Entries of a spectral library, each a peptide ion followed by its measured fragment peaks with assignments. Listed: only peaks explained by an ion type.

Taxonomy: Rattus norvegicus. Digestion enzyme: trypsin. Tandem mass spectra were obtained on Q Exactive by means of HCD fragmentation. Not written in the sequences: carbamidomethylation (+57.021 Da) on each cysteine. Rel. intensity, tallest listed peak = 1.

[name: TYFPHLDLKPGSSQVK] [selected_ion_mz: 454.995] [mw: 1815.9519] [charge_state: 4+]
|M/Z|I|assignment|
|:---|:---|:---|
|147.113|0.27|y1|
|237.123|1.00|a2|
|265.118|0.08|b2|
|351.692|0.18|y7 2+|
|366.177|0.14|internal HLD|
|382.188|0.06|internal FPH|
|436.912|0.05|y12 3+|
|463.231|0.15|internal PHLD|
|469.264|0.06|y13 3+|
|479.262|0.06|internal HLDL|
|548.302|0.08|y5|
|576.311|0.09|internal PHLDL|
|605.326|0.17|y6|
|654.867|0.05|y12 2+|
|684.370|0.06|y7-H2O|
|702.378|0.71|y7|
Reliability: 99%